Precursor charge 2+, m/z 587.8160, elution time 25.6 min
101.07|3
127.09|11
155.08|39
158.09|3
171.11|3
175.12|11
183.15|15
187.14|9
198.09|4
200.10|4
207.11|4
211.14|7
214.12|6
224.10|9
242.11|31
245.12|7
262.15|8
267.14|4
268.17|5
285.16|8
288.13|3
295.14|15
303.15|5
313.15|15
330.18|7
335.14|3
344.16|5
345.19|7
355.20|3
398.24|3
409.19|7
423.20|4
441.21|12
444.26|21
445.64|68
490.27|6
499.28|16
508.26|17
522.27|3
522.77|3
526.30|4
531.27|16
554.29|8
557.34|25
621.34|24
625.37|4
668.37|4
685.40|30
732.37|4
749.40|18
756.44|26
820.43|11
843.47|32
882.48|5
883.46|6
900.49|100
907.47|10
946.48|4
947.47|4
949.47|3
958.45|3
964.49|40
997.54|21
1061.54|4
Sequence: LPGSAQIVM[+15.9949]SR
Match confidence: almost certain
Precursor error: -0.1 ppm
Explained intensity: 71%
Bonds covered: 10 of 10
From protein: Dihydrofolate reductase HdrA (hdrA, P15093)
Location: 56-66
Species: Haloferax volcanii
Peak identities: 101.07 -> imm. Q, 158.09 -> y1-NH3, 175.12 -> y1, 183.15 -> a2, 211.14 -> b2, 224.10 -> internal PGS-H2O, 242.11 -> internal PGS, 245.12 -> y2-NH3, 262.15 -> y2, 268.17 -> b3, 313.15 -> internal PGSA, 344.16 -> internal GSAQ, 345.19 -> y3-CH4SO, 355.20 -> b4, 409.19 -> y3, 441.21 -> internal PGSAQ, 444.26 -> y4-CH4SO, 499.28 -> y10-CH4SO^2, 508.26 -> y4, 522.27 -> y10-H2O^2, 526.30 -> a6, 531.27 -> y10^2, 554.29 -> b6, 557.34 -> y5-CH4SO, 621.34 -> y5, 685.40 -> y6-CH4SO, 732.37 -> y6-NH3, 749.40 -> y6, 756.44 -> y7-CH4SO, 820.43 -> y7, 843.47 -> y8-CH4SO, 900.49 -> y9-CH4SO, 907.47 -> y8, 946.48 -> y9-H2O, 947.47 -> y9-NH3, 964.49 -> y9, 997.54 -> y10-CH4SO, 1061.54 -> y10

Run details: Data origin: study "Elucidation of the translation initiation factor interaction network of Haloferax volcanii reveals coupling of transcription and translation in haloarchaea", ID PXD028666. The sample material stems from Haloferax volcanii. The sample: material: cytoplasmic extract, nickel affinity eluate; extract: His6-tag co-affinity isolation, tryptic digest. Proteins were proteolysed with trypsin. Fragment spectra were generated by HCD and measured on LTQ Orbitrap Velos.